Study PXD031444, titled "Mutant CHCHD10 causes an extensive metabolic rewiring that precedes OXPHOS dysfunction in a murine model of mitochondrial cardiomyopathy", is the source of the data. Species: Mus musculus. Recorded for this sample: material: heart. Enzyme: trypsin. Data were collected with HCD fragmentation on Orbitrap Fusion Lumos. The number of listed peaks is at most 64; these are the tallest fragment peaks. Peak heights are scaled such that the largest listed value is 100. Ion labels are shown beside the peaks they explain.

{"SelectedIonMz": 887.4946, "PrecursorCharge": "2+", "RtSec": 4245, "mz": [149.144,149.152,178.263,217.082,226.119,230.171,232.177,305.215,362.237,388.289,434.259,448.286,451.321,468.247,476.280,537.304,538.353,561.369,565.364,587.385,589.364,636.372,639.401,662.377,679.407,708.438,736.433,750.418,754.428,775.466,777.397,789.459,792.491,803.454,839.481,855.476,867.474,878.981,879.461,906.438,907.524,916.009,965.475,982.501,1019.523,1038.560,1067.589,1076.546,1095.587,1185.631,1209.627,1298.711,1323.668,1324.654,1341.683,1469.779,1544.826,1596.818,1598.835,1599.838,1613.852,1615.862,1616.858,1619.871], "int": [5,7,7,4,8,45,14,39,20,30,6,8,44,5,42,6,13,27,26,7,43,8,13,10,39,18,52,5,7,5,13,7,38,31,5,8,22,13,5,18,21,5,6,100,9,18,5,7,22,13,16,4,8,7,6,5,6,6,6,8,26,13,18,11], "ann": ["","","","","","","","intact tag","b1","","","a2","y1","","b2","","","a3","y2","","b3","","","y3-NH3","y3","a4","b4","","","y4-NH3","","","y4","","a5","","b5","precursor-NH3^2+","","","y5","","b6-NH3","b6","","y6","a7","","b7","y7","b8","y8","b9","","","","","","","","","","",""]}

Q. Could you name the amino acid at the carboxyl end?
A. The residue is lysine (K).

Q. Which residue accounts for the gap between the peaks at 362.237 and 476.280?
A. Delta = 114.043; match: asparagine (N) (residue mass 114.043).

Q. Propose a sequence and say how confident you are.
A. {"[+304.2071]-GNLFMDINNK[+304.2071]": 0.99}
Probable second peptide in the scan: [+304.2071]-EVEDELGPK[+304.2071]PQLEM[+15.9949]VTEAATDTSK[+304.2071] [z=4] - y2 538.353, y3 639.401, y4 754.428, b4 777.397, y5 855.476, b5 906.438, b6 1019.523, b7 1076.546